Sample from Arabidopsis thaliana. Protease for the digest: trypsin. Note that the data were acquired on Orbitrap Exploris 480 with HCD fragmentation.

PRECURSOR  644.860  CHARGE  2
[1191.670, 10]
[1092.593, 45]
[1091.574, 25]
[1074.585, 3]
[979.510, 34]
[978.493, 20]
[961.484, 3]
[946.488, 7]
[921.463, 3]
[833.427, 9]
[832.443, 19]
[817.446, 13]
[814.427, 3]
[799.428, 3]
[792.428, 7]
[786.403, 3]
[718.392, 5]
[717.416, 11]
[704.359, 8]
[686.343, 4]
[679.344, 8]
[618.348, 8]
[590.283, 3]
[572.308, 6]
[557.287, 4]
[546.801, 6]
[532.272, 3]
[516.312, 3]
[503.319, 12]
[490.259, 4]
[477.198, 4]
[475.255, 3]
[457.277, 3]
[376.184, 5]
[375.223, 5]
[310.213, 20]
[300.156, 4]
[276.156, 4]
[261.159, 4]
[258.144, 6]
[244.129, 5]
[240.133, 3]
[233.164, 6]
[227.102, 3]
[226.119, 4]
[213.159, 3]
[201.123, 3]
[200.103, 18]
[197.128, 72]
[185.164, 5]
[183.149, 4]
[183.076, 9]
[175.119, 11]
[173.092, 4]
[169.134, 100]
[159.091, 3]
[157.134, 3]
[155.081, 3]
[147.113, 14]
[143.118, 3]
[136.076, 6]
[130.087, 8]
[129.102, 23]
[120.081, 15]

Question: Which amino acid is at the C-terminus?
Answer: Lysine, K.

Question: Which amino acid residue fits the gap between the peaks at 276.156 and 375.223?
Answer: Taking the difference yields 99.067, in agreement with valine (V), residue mass 99.068.

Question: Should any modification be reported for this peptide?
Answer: Nope.

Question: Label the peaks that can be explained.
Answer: imm F (120.08), y1-H2O (129.10), y1-NH3 (130.09), y1 (147.11), a2 (169.13), VL-CO internal (185.16), b2 (197.13), VL internal (213.16), LF-CO internal (233.16), DK internal (244.13), y2-H2O (258.14), LF internal (261.16), y2 (276.16), b3 (310.21), y3 (375.22), LFD internal (376.18), b4 (457.28), VLFD internal (475.26), FDVD internal (477.20), y8^2+ (490.26), y4 (503.32), y9^2+ (546.80), b5 (572.31), y5 (618.35), y6 (717.42), b7 (786.40), y7-H2O (814.43), y7 (832.44), y8 (979.51), y9-H2O (1074.59), y9 (1092.59), y10 (1191.67)

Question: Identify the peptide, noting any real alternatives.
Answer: PVLFDVDKVEK
Confidence: 99%

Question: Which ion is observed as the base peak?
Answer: m/z 169.134 is due to a2, that is, the first 2 residues (PV), charge 1+, minus CO.

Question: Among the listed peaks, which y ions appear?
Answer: y1, y2, y3, y4, y5, y6, y7, y8, y9 and y10.

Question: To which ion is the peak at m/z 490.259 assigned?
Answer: mz=490.259; ion=y8^2+; description=the last 8 residues (FDVDKVEK), charge 2+

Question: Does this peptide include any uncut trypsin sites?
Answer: 1, on the C-terminal side of K8.